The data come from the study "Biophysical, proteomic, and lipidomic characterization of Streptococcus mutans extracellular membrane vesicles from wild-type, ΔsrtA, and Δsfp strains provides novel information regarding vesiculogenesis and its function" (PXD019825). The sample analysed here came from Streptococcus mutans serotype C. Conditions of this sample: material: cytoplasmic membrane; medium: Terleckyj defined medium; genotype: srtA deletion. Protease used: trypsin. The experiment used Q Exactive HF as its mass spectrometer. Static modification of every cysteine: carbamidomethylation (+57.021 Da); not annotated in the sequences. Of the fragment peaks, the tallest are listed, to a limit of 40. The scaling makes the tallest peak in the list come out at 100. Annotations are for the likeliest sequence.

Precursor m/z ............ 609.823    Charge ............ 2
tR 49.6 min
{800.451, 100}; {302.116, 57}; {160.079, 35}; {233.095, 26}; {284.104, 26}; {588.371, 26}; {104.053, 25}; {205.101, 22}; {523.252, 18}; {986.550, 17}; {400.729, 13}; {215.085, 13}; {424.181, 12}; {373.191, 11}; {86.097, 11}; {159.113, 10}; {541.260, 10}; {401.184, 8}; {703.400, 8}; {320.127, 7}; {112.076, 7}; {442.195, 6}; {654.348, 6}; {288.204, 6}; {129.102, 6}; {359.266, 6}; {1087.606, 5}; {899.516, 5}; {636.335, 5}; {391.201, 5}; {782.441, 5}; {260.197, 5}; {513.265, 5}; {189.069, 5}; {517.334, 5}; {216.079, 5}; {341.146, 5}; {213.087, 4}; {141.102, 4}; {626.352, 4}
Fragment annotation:
mz,ion
260.197,y2+ +LK
359.266,y3+ +V
517.334,y5+ +GT
588.371,y6+ +A
703.400,y7+ +D
800.451,y8+ +P
400.729,y8++
899.516,y9+ +V
986.550,y10+ +S
1087.606,y11+ +T
233.095,b2+ +MT
320.127,b3+ +S
129.102,y1-H2O+
782.441,y8-H2O+
215.085,b2-H2O+
302.116,b3-H2O+
401.184,b4-H2O+
205.101,a2+
213.087,PD internal
341.146,PDAG internal
442.195,PDAGT internal
541.260,PDAGTV internal
86.097,Imm-L/I
104.053,Imm-M
Top hit: MTSVPDAGTVLK
Chance of being right: 0.99
Mods: none
Elemental formula: C52H91N13O18S
Theoretical neutral mass: 1217.6326 Da
Share of listed intensity explained: 71%
Organism: Streptococcus mutans
Neutral mass: 1217.631 Da
Order not fixed by the main ion series: G8-T9, L11-K12